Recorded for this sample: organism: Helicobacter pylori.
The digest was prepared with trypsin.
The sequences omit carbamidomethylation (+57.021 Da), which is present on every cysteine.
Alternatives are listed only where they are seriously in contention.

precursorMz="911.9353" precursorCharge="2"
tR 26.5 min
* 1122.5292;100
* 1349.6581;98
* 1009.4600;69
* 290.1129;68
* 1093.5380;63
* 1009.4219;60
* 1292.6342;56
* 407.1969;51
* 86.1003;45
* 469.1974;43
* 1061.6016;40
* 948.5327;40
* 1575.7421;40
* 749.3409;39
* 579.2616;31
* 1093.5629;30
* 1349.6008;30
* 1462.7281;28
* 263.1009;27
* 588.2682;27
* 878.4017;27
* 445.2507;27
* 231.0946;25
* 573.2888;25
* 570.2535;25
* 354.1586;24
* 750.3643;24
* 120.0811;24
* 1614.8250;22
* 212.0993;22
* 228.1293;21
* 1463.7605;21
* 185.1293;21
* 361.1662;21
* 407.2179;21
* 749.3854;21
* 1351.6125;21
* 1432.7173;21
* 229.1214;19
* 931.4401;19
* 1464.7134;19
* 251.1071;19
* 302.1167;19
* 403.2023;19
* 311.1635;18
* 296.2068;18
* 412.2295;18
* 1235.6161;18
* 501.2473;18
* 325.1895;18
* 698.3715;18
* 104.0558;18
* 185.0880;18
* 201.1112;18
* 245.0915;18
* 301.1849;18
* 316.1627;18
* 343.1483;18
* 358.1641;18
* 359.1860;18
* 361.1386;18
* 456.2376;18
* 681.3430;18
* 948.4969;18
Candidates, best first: {"SAMALGGLLMEGIGDTMR": "99%"}
Molecular formula: C75H131N21O25S3; Share of listed intensity explained: 28%; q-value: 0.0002; Source protein: 4-hydroxy-3-methylbut-2-en-1-yl diphosphate synthase (flavodoxin) (ispG, O25342); Taxon: Helicobacter pylori; Stretches of unproven order: S1-M3, E11-I13, G14-R18
Labelled peaks:
- 579.2616: y(5)
- 878.4017: y(8)
- 1009.4600: y(9)
- 1122.5292: y(10)
- 1235.6161: y(11)
- 1292.6342: y(12)
- 1349.6581: y(13)
- 1462.7281: y(14)
- 290.1129: b(3)
- 343.1483: b(4)-H2O